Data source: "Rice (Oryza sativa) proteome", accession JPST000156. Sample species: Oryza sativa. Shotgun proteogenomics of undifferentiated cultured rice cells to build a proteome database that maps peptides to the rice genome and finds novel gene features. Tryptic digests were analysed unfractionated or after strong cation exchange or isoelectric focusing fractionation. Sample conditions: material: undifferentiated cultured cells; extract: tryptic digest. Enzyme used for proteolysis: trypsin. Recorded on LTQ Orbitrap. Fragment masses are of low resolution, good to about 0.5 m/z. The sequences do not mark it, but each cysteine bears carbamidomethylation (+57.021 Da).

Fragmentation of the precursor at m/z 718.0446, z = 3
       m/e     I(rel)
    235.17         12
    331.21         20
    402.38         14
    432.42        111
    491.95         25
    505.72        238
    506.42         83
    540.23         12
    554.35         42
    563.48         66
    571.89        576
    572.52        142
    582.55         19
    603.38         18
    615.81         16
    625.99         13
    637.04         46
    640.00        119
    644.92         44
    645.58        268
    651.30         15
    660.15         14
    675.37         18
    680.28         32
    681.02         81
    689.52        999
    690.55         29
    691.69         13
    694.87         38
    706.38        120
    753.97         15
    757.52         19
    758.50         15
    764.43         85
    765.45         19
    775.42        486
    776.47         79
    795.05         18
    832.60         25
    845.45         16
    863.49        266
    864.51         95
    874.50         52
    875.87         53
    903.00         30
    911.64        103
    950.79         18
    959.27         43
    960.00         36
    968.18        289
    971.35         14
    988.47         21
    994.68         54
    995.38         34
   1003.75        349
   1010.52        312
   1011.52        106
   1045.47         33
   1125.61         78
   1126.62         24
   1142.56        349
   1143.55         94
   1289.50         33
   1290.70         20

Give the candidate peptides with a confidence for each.
HPGVPYIVFPGNVGDNSALAK (confidence 99%)

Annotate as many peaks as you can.
b13²⁺ (689.52), y12²⁺ (571.89), y8 (775.42), y12 (1142.56), b20²⁺ (1003.75), b9 (1010.52), b19²⁺ (968.18), y13²⁺ (645.58), b8 (863.49), b9²⁺ (505.72), b12²⁺ (640.00), b8²⁺ (432.42), b9+i (1011.52), b18²⁺ (911.64), b8+i (864.51), y12+i (1143.55), b7 (764.43), y8+i (776.47), y12-NH3 (1125.61), b20-H2O²⁺ (994.68), b17²⁺ (875.87), y9 (874.50), b10²⁺ (554.35), y14²⁺ (694.87), y11 (1045.47), b13-H2O²⁺ (680.28), b16²⁺ (832.60), y12-NH3+i (1126.62), y10 (988.47), b7+i (765.45), y6 (603.38), b6 (651.30), b2 (235.17)

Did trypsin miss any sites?
None present.

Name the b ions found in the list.
b2, b6, b7, b8, b9, b10, b12, b13, b16, b17, b18, b19 and b20.